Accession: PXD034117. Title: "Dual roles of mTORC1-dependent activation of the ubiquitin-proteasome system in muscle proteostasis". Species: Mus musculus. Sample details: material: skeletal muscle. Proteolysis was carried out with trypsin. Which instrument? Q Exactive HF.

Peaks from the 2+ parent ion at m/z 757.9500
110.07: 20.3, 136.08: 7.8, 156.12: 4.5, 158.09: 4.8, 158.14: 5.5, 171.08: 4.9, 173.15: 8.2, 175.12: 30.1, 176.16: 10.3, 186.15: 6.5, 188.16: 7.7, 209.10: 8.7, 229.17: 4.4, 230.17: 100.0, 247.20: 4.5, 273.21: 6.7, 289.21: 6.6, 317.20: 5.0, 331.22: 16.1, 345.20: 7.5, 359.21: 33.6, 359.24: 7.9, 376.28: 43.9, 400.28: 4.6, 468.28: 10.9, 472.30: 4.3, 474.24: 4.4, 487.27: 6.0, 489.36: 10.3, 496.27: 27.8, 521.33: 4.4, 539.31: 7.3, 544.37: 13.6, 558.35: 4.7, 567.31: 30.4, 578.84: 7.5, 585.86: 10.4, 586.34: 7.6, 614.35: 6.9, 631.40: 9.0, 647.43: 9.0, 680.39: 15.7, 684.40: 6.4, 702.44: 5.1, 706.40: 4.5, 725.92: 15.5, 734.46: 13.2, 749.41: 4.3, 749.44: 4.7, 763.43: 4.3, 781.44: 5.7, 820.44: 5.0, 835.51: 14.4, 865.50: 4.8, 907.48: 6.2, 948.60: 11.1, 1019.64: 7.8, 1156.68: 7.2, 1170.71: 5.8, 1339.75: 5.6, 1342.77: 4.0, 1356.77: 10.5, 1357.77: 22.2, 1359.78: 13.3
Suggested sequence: (tmt)-EHALTSGTIK(tmt) - strong, 90%
Modifications: a TMT 6/10/11-plex tag on the N-terminus and a TMT 6/10/11-plex tag on K10
Molecular formula: C61[13C]8H117N15[15N]2O20
Precursor error: -1.0 ppm
Matched intensity: 55%
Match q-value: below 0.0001
Protein: Elongin-C (Eloc, P83940)
Neutral mass: 1513.885 Da
Assignments: 110.07 = imm. H, 209.10 = HA internal, 230.17 = whole tag, 331.22 = a1, 359.21 = b1, 376.28 = y1, 468.28 = a2, 489.36 = y2, 496.27 = b2, 539.31 = a3, 567.31 = b3, 647.43 = y4, 680.39 = b4, 734.46 = y5, 749.44 = prec-NH3²⁺, 763.43 = b5-H2O, 781.44 = b5, 835.51 = y6, 907.48 = b7-H2O, 948.60 = y7, 1019.64 = y8